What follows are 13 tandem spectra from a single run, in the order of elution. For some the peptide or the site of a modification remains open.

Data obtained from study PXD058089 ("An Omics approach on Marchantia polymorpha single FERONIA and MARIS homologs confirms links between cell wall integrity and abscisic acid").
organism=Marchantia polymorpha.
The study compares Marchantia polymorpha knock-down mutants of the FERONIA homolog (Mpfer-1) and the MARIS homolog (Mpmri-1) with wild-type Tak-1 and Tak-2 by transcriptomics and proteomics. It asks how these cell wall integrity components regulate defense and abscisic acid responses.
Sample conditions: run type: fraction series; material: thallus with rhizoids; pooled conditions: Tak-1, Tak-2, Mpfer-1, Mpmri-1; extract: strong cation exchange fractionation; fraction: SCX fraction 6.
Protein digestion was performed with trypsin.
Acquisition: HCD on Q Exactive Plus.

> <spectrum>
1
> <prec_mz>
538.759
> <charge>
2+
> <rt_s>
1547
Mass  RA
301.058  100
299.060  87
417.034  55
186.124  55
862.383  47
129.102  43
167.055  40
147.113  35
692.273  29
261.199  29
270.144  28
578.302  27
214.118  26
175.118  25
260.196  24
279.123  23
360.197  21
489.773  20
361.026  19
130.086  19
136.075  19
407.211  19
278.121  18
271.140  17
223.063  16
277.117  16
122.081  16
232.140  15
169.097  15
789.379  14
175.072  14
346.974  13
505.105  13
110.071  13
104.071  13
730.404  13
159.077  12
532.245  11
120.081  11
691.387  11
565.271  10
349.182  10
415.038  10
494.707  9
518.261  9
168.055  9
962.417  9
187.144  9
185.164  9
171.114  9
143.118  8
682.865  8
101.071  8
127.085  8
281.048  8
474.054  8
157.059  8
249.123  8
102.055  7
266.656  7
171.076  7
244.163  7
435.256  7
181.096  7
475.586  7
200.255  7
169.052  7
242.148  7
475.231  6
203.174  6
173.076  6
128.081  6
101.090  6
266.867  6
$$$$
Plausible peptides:
  NVGIC(cam)GDGGAR as its M+1 isotope | 90%
Formula: C41H70N16O16S; Theoretical neutral mass: 1074.4876 Da; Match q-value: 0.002
Explained peaks:
- 186.124: a2
- 862.383: y9
- 692.273: y7
- 214.118: b2
- 175.118: y1
- 360.197: y4
- 271.140: b3
- 532.245: y6
- 475.231: y5

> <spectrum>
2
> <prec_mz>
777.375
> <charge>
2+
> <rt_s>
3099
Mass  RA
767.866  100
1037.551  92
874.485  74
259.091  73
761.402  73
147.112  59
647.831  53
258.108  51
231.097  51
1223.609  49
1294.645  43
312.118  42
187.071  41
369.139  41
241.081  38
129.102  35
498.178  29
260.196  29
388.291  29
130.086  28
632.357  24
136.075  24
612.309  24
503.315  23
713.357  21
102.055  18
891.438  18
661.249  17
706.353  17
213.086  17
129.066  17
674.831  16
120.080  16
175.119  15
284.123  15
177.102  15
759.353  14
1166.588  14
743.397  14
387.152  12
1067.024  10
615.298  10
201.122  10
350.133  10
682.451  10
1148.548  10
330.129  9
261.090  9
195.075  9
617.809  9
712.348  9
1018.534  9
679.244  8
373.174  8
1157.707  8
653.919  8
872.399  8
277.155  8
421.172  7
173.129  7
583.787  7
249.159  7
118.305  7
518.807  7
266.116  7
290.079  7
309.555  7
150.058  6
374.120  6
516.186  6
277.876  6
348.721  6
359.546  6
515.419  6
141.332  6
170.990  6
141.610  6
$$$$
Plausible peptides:
  EEAGEYLEEDKLK as its M+1 isotope | 99%
Formula: C67H105N15O27; Theoretical neutral mass: 1551.7304 Da; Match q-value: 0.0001
Explained peaks:
- 767.866: p-H2O^2
- 1037.551: y8
- 874.485: y7
- 259.091: b2
- 761.402: y6
- 147.112: y1
- 647.831: y11^2
- 258.108: int EAG
- 231.097: a2
- 1223.609: y10
- 1294.645: y11
- 312.118: b3-H2O
- 187.071: int GE
- 369.139: b4-H2O
- 241.081: b2-H2O
- 129.102: y1-H2O
- 498.178: b5-H2O
- 260.196: y2
- 388.291: y3
- 130.086: y1-NH3
- 632.357: y5
- 136.075: Imm-Y
- 612.309: y10^2
- 503.315: y4
- 102.055: a1
- 661.249: b6-H2O
- 129.066: int AG
- 1166.588: y9
- 743.397: y6-H2O
- 387.152: b4
- 350.133: int GEY
- 330.129: b3
- 712.348: y12^2
- 277.155: int YL
- 421.172: int AGEY
- 249.159: int YL-CO
- 374.120: int EED
- 516.186: b5

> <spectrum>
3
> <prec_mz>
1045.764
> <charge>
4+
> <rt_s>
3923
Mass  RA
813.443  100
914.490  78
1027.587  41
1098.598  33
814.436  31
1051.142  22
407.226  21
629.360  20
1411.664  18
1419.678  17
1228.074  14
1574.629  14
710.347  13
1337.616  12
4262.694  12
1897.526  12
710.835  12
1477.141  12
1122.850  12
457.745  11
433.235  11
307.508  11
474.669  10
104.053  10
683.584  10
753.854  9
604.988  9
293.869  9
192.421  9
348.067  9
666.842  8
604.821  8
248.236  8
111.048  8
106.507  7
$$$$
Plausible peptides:
  AKVEETTTSSVTNASPSNVQHTTTTTM(ox)MQAITPSPVTGQK as its M+2 isotope | 30%
  AKVEETTTSSVTNASPSNVQHTTTTTMM(ox)QAITPSPVTGQK as its M+2 isotope | 25%
Same sequence; the site is what is uncertain.
Explained peaks (first sequence):
- 813.443: y8
- 914.490: y9
- 1027.587: y10
- 1098.598: y11
- 1051.142: b30^3
- 407.226: y8^2
- 629.360: y6
- 1419.678: b14
- 1228.074: b24-NH3^2
- 710.347: b14^2
- 1337.616: b26^2
- 457.745: y9^2
- 433.235: y4
- 104.053: Imm-M
- 753.854: b15^2
- 604.821: y12-H2O^2

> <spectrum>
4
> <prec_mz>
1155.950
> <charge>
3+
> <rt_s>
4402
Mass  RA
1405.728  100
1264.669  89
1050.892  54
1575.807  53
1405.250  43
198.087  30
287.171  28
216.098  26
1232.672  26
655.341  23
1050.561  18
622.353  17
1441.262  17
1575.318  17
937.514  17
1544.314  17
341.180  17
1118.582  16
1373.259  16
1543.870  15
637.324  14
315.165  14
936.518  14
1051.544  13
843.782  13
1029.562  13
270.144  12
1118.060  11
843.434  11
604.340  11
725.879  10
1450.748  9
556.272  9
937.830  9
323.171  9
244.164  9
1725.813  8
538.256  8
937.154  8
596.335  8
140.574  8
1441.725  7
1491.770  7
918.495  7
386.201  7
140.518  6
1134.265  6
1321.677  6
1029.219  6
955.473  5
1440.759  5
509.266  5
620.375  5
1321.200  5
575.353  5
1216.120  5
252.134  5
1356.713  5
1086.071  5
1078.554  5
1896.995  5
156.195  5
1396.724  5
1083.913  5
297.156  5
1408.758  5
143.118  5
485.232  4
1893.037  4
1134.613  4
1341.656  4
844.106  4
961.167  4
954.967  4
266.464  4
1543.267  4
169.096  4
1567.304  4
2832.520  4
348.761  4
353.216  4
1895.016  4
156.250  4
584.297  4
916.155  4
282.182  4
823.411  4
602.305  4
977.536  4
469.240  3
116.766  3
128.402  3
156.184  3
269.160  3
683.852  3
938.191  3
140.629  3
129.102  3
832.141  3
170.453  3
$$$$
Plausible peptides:
  GSAVPATAPALPPVPTKPM(ox)VDSRPPAPTAAPSSSPK as its M+2 isotope | 90%
Formula: C153H251N41O48S; Theoretical neutral mass: 3462.8181 Da; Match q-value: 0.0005
Explained peaks:
- 1264.669: y25^2
- 1575.807: y32^2 isotope
- 1405.250: y28^2
- 198.087: b3-H2O
- 287.171: a4
- 216.098: b3
- 655.341: b8
- 1441.262: y29^2 isotope
- 1575.318: y32^2
- 937.514: b11 isotope
- 341.180: int PATA
- 637.324: b8-H2O
- 315.165: b4
- 936.518: b11
- 270.144: int PAT
- 1118.060: y22^2
- 725.879: y15^2
- 1450.748: y15
- 244.164: y2
- 918.495: b11-H2O
- 955.473: y19^2 isotope
- 1440.759: y29^2
- 509.266: int PATAPA
- 620.375: int PPVPTK
- 1321.200: y26^2
- 575.353: int PALPPV
- 1216.120: y24^2
- 252.134: int PAT-H2O
- 1356.713: y27^2
- 1086.071: y22-CH4SO^2
- 1396.724: y28-NH3^2
- 297.156: b4-H2O
- 1408.758: y29-CH4SO^2
- 954.967: y19^2
- 1567.304: b33^2
- 353.216: int APAL
- 584.297: b7
- 823.411: b10
- 602.305: y6
- 129.102: y1-H2O

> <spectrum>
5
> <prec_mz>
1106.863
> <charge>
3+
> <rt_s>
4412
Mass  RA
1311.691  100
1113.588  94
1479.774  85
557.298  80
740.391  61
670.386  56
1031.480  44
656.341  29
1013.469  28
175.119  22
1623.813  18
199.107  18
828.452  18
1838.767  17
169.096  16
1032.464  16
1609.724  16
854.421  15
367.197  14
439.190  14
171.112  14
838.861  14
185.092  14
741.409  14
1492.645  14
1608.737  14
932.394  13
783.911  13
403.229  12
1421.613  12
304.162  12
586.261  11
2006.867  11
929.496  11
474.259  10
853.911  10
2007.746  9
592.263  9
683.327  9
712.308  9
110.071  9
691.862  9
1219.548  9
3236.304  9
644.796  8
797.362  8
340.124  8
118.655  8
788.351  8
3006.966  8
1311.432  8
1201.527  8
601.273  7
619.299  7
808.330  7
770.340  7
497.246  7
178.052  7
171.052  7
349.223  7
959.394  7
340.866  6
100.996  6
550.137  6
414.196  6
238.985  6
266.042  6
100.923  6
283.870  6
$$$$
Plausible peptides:
  HDSVFGSTTVSTSDATTGSPAPTPSTSAPVAVER as its M+1 isotope | 99%
Formula: C139H221N39O55; Theoretical neutral mass: 3316.5695 Da; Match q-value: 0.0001
Explained peaks:
- 1311.691: y13
- 1113.588: y11
- 1479.774: y15
- 557.298: y11^2
- 740.391: y15^2
- 670.386: y6
- 1031.480: b10
- 656.341: y13^2
- 1013.469: b10-H2O
- 175.119: y1
- 1623.813: y17
- 199.107: int PT
- 828.452: y8
- 169.096: int PA
- 854.421: y18-NH3^2
- 367.197: int PAPT
- 439.190: b4
- 171.112: int VA
- 838.861: b17-H2O^2
- 185.092: int SP
- 1492.645: b15
- 932.394: b9
- 783.911: y16^2
- 403.229: y3
- 1421.613: b14
- 304.162: y2
- 586.261: b5
- 2006.867: b21
- 929.496: y9
- 474.259: y4
- 712.308: b7-H2O
- 110.071: Imm-H
- 691.862: y14^2
- 1219.548: b12
- 644.796: b13-H2O^2
- 797.362: b16^2
- 340.124: b3
- 788.351: b16-H2O^2
- 1201.527: b12-H2O
- 601.273: b12-H2O^2

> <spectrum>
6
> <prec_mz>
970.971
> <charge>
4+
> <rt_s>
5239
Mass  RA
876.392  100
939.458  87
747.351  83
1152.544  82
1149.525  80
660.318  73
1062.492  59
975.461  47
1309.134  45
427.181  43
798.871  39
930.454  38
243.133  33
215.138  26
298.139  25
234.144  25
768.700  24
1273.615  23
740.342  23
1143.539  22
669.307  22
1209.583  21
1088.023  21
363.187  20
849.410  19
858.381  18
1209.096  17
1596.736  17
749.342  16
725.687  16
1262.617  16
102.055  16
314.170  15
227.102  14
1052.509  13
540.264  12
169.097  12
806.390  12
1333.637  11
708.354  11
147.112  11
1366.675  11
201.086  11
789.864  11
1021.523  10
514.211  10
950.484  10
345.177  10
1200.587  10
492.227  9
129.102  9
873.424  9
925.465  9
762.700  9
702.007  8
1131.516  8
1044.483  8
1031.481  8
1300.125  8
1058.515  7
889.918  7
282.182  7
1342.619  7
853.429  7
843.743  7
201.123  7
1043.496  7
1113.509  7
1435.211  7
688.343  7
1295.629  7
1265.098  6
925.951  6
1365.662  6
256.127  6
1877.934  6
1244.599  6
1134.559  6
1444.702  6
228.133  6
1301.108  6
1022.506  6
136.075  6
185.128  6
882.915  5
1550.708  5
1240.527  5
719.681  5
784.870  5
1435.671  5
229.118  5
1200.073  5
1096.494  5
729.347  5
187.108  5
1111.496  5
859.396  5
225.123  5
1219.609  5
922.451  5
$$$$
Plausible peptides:
  ELTADEVHSEEKEVPALPEAELEALSSVESPAEESK as its M+2 isotope | 98%
Formula: C165H264N40O67; Theoretical neutral mass: 3877.8480 Da; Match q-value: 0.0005
Explained peaks:
- 876.392: y8
- 939.458: b17^2
- 747.351: y7
- 1152.544: b21^2
- 1149.525: y11
- 660.318: y6
- 1062.492: y10
- 975.461: y9
- 1309.134: b24^2
- 427.181: int PEAE
- 798.871: b14^2
- 930.454: b17-H2O^2
- 243.133: b2
- 215.138: a2
- 298.139: int PEA
- 234.144: y2
- 768.700: b21^3
- 1273.615: b23^2
- 740.342: b7-H2O
- 1143.539: b21-H2O^2
- 669.307: int PEAELE
- 1088.023: b20^2
- 363.187: y3
- 849.410: b23^3
- 858.381: y8-H2O
- 1209.096: b22^2
- 1596.736: b14
- 749.342: b13^2
- 725.687: b20^3
- 1262.617: y12
- 102.055: a1
- 314.170: int AEL
- 227.102: int PE
- 1052.509: b19^2
- 540.264: int PEAEL
- 169.097: int PA
- 806.390: b22^3
- 1333.637: y13
- 147.112: y1
- 201.086: int EA
- 789.864: b14-H2O^2
- 514.211: int PAEES
- 345.177: y3-H2O
- 492.227: y4
- 129.102: y1-H2O
- 702.007: b19^3
- 1131.516: y11-H2O
- 1044.483: y10-H2O
- 1300.125: b24-H2O^2
- 282.182: int PAL
- 201.123: int LS
- 1043.496: b19-H2O^2
- 1265.098: b23-NH3^2
- 1365.662: b25^2
- 256.127: int SPA
- 1244.599: y12-H2O
- 185.128: int AL
- 882.915: b16^2
- 1240.527: b11
- 229.118: int EV
- 1200.073: b22-H2O^2
- 187.108: int SV
- 1111.496: b10
- 225.123: b2-H2O

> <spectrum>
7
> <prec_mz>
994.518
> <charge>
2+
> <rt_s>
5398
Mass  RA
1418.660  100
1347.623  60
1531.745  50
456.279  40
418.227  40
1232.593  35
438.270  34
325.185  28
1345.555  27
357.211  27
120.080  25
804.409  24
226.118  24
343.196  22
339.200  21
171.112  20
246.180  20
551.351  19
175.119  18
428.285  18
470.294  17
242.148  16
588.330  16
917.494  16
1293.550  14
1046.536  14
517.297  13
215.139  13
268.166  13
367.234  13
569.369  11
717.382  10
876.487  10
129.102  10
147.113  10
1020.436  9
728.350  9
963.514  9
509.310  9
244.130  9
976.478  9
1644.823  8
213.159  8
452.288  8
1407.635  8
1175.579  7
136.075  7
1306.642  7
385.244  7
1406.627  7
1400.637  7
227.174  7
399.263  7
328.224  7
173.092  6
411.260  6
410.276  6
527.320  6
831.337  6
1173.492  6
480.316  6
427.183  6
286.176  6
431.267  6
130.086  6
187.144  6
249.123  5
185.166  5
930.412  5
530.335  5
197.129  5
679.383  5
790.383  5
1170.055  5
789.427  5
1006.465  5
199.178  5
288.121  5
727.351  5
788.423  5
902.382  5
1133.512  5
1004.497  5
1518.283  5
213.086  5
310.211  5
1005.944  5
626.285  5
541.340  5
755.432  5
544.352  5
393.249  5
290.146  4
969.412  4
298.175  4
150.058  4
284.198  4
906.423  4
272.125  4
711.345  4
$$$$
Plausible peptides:
  VAATLIADGEELSEAVGDVK as its M+1 isotope | 99%
Formula: C85H143N21O33; Theoretical neutral mass: 1986.0157 Da; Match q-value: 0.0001
Explained peaks:
- 1418.660: y14
- 1347.623: y13
- 1531.745: y15
- 456.279: b5
- 418.227: y4
- 1232.593: y12
- 438.270: b5-H2O
- 325.185: b4-H2O
- 357.211: int AATL
- 804.409: y8
- 226.118: int AAT-H2O
- 343.196: b4
- 171.112: b2
- 246.180: y2
- 551.351: b6-H2O
- 428.285: a5
- 242.148: b3
- 588.330: y6
- 917.494: y9
- 1046.536: y10
- 517.297: y5
- 215.139: int TL
- 268.166: int ATL-H2O
- 569.369: b6
- 717.382: y7
- 129.102: y1-H2O
- 147.113: y1
- 244.130: int AAT
- 1644.823: y16
- 1175.579: y11
- 1400.637: y14-H2O
- 227.174: int LI
- 328.224: int TLI
- 173.092: int AT
- 286.176: int ATL
- 130.086: y1-NH3
- 187.144: int TL-CO
- 197.129: int TL-H2O
- 199.178: int LI-CO
- 288.121: int SEA
- 310.211: int TLI-H2O
- 755.432: b8
- 272.125: int VGD

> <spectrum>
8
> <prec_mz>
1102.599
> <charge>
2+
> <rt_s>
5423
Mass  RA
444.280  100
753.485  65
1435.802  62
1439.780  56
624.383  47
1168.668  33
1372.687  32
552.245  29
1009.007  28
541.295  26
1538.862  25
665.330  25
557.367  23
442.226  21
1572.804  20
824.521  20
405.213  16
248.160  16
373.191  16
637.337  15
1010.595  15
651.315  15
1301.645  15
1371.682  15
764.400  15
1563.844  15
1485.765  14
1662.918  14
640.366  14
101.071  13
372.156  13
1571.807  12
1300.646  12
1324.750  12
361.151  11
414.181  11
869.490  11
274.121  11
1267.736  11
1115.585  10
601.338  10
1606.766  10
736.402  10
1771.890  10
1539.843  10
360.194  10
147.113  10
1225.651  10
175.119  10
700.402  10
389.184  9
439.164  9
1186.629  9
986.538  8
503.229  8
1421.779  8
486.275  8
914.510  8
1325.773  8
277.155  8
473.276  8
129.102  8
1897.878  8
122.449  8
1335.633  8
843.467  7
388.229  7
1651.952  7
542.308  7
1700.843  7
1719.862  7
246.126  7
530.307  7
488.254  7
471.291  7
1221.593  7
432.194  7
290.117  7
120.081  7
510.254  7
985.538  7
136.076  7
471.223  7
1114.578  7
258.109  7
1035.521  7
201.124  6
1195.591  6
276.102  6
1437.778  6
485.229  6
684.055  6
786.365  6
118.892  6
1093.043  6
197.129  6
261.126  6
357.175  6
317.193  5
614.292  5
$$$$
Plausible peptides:
  IYQM(ox)LVN(deam)GVGTWAPVLPVTK as its M+1 isotope | 90%
Formula: C103H163N23O28S; Theoretical neutral mass: 2202.1759 Da
Explained peaks:
- 444.280: y4
- 753.485: y7
- 1439.780: y14
- 1168.668: y11
- 552.245: b4
- 1538.862: y15
- 665.330: b5
- 557.367: y5
- 824.521: y8
- 405.213: b3
- 248.160: y2
- 637.337: a5
- 1010.595: y9
- 764.400: b6
- 101.071: Imm-Q
- 1324.750: y13
- 1267.736: y12
- 601.338: b5-CH4SO
- 736.402: a6
- 360.194: int M(ox)LV
- 147.113: y1
- 700.402: b6-CH4SO
- 389.184: int QM(ox)L
- 439.164: int YQM(ox)
- 1421.779: y14-H2O
- 277.155: b2
- 129.102: y1-H2O
- 1651.952: y16
- 488.254: int QM(ox)LV
- 136.076: Imm-Y
- 1035.521: b9

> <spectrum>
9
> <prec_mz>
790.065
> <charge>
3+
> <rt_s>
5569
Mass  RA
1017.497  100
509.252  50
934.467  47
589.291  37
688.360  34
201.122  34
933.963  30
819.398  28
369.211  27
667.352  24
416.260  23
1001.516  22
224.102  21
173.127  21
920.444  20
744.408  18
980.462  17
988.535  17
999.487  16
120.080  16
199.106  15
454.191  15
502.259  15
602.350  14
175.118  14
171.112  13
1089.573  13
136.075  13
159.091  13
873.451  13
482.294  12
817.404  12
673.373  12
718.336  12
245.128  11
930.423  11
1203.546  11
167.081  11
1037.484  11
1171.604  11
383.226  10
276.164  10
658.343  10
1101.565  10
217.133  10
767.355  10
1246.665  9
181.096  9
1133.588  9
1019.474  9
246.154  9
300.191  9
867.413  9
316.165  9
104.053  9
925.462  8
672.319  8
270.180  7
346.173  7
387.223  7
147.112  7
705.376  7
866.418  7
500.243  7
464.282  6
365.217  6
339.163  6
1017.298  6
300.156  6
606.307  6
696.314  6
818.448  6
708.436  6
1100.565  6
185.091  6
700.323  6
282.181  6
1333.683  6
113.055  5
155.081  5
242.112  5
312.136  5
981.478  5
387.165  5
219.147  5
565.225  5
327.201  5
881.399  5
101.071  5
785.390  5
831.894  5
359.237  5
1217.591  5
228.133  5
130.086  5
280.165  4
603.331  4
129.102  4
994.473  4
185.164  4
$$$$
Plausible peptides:
  VGIFDADVYGP(ox)SLPTMVSPETR as its M+1 isotope | 90%
Formula: C105H163N25O35S; Theoretical neutral mass: 2366.1464 Da
Explained peaks:
- 1017.497: y9
- 509.252: y9^2
- 589.291: y5
- 688.360: y6
- 819.398: y7
- 920.444: y8
- 980.462: b9
- 999.487: y9-H2O
- 120.080: Imm-F
- 502.259: y4
- 175.118: y1
- 136.075: Imm-Y
- 817.404: b8
- 718.336: b7
- 1037.484: b10
- 276.164: y2
- 767.355: y14-NH3^2
- 1019.474: b10-H2O
- 104.053: Imm-M
- 270.180: b3
- 500.243: y9-H2O^2
- 700.323: b7-H2O
- 129.102: a2

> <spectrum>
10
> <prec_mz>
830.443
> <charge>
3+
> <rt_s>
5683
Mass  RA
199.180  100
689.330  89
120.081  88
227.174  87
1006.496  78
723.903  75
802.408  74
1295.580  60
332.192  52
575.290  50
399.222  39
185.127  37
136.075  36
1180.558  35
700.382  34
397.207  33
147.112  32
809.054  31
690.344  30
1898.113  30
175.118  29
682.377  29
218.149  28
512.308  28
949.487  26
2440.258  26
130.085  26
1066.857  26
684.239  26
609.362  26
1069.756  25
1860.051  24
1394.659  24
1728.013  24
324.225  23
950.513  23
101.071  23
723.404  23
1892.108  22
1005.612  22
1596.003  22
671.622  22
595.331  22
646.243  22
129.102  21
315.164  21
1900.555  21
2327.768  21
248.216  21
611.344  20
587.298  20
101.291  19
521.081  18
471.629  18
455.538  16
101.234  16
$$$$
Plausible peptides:
  LIETATAPILAVDSSGFINGWNAK as its M+1 isotope | 99%
Formula: C113H178N28O35; Theoretical neutral mass: 2487.3009 Da; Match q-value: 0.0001
Explained peaks:
- 199.180: a2
- 689.330: y6
- 120.081: Imm-F
- 227.174: b2
- 1006.496: y9
- 802.408: y7
- 1295.580: y12
- 332.192: y3
- 575.290: y5
- 399.222: int LAVD
- 185.127: int LA
- 1180.558: y11
- 700.382: b7
- 147.112: y1
- 682.377: b7-H2O
- 218.149: y2
- 949.487: y8
- 130.085: y1-NH3
- 1394.659: y13
- 324.225: int PIL
- 129.102: y1-H2O
- 315.164: y3-NH3
- 611.344: b6-H2O

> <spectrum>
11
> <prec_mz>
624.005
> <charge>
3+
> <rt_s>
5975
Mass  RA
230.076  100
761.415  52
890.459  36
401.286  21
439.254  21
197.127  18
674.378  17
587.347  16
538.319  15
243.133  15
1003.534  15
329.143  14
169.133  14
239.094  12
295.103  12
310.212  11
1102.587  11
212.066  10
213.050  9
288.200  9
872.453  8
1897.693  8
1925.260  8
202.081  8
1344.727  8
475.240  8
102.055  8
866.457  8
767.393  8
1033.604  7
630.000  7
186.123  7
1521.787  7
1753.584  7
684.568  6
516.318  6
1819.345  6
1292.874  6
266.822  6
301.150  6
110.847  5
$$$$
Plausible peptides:
  DNVPVLEVLESSADILR as its M+1 isotope | 99%
Formula: C81H137N21O29; Theoretical neutral mass: 1867.9891 Da; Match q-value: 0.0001
Explained peaks:
- 230.076: b2
- 761.415: y7
- 890.459: y8
- 401.286: y3
- 439.254: int PVLE
- 197.127: int VP
- 674.378: y6
- 587.347: y5
- 538.319: int PVLEV
- 243.133: int LE
- 1003.534: y9
- 329.143: b3
- 169.133: int VP-CO
- 310.212: int PVL
- 212.066: b2-H2O
- 213.050: b2-NH3
- 288.200: y2
- 202.081: a2
- 1344.727: y12
- 102.055: Imm-E
- 866.457: b8
- 767.393: b7
- 301.150: a3

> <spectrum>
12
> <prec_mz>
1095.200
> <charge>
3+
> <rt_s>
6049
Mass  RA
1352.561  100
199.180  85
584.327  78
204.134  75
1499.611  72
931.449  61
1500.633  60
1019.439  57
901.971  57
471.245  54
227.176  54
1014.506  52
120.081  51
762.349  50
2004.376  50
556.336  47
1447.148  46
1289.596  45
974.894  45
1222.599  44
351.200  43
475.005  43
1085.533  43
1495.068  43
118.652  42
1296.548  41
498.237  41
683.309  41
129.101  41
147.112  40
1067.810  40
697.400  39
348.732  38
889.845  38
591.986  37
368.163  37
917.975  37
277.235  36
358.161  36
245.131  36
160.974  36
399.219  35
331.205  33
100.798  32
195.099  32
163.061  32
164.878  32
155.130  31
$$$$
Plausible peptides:
  LIEDILSEDVLAQETLFGFEQEYTM(ox)FGK as its M+2 isotope | 90%
Formula: C149H225N31O50S; Theoretical neutral mass: 3280.5737 Da; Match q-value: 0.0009
Explained peaks:
- 1352.561: y11
- 199.180: a2
- 584.327: b5
- 204.134: y2
- 1019.439: y8
- 471.245: b4
- 227.176: b2
- 120.081: Imm-F
- 762.349: y6
- 556.336: a5
- 351.200: y3
- 498.237: y4
- 129.101: y1-H2O
- 147.112: y1
- 697.400: b6
- 358.161: int IED
- 399.219: int DVLA

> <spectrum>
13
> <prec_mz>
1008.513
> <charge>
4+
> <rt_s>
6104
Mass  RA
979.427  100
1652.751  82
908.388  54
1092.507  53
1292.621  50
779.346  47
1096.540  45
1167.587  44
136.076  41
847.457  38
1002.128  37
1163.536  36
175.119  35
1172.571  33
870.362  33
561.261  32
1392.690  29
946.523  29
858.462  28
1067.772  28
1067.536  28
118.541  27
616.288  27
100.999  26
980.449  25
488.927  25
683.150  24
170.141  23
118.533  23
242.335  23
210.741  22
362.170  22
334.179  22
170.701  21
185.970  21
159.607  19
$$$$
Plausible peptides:
  GALEYTIVVAETANSPATLQYLAPYTGAALAEYFMYR as its M+2 isotope | 85%
Formula: C186H278N42O56S; Theoretical neutral mass: 4027.9918 Da; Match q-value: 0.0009
Explained peaks:
- 979.427: y7
- 1652.751: y14
- 908.388: y6
- 1092.507: y8
- 779.346: y5
- 136.076: Imm-Y
- 847.457: b8
- 1163.536: y9
- 175.119: y1
- 561.261: int PYTGAA
- 946.523: b9
- 616.288: y4
- 362.170: int PYT